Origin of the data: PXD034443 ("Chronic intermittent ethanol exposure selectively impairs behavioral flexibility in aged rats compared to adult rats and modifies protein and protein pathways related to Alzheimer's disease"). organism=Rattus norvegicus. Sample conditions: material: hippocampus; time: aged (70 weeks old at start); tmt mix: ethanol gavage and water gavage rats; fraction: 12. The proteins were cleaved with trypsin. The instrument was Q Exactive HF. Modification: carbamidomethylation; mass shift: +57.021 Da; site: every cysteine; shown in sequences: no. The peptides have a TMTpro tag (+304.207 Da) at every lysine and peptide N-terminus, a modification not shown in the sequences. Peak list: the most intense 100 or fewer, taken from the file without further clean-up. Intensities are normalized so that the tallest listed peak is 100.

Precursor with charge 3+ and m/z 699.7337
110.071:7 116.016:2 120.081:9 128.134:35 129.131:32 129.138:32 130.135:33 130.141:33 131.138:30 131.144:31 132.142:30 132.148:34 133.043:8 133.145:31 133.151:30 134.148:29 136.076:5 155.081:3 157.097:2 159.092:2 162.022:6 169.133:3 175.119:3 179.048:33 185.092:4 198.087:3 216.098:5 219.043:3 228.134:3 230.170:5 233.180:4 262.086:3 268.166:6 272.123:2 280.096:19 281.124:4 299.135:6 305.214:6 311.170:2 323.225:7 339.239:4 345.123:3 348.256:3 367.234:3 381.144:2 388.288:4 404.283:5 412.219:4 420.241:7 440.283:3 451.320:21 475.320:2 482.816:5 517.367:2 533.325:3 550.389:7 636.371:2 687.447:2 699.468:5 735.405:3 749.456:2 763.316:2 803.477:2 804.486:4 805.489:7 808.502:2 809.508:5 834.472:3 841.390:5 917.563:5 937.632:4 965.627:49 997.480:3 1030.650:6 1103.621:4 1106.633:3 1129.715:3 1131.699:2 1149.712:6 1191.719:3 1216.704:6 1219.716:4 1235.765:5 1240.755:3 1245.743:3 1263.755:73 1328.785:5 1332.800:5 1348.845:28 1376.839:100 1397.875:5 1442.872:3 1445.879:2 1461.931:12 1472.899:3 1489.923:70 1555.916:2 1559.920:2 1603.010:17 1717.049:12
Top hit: DLKPSNLLLNTTC
Match probability: 0.65
Alternative assignments: DLKPSNLLINTTC, 0.35
Mass alone cannot separate the I and L versions.
Observed mass: 2096.179 Da
Ions assigned (best match): 1376.839 = b7 | 1263.755 = b6 | 1489.923 = b8 | 965.627 = b3 | 128.134 = tag reporter | 132.148 = tag reporter | 130.135 = tag reporter | 179.048 = y1 | 130.141 = tag reporter | 129.131 = tag reporter | 129.138 = tag reporter | 133.145 = tag reporter | 131.144 = tag reporter | 133.151 = tag reporter | 132.142 = tag reporter | 131.138 = tag reporter | 134.148 = tag reporter | 1348.845 = a7 | 280.096 = y2 | 1603.010 = b9 | 1461.931 = a8 | 1717.049 = b10 | 133.043 = imm C(cam) | 420.241 = b1 | 305.214 = tag ion | 299.135 = internal PSN | 1149.712 = b5 | 1235.765 = a6 | 216.098 = internal NT | 937.632 = a3 | 185.092 = internal PS | 412.219 = internal PSNL | 281.124 = internal PSN-H2O | 1245.743 = b6-H2O | 262.086 = y2-H2O | 1472.899 = b8-NH3 | 198.087 = internal NT-H2O | 533.325 = b2 | 228.134 = internal NL | 157.097 = internal PS-CO | 1131.699 = b5-H2O | 381.144 = y3